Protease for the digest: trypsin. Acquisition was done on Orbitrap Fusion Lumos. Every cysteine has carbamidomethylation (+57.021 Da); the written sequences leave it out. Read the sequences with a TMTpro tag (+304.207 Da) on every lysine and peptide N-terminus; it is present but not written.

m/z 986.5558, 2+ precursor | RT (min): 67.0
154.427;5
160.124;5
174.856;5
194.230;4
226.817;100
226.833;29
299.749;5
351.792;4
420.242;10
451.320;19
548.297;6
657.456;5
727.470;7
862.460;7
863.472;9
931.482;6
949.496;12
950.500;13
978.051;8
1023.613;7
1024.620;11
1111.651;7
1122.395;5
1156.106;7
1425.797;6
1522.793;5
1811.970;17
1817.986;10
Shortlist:
  DQSNLSPAQYLK (99%)
Monoisotopic mass: 1971.0922 Da; Precursor error: +2.4 ppm; Cleavages seen: 6 of 11; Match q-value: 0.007; Neutral mass: 1971.097 Da
Peaks accounted for: y1 = 451.320 | y3 = 727.470 | y6 = 1023.613 | b1 = 420.242 | b2 = 548.297 | b5 = 862.460 | b6 = 949.496 | b6-H2O = 931.482 | precursor-NH3^2 = 978.051 | b6 isotope = 950.500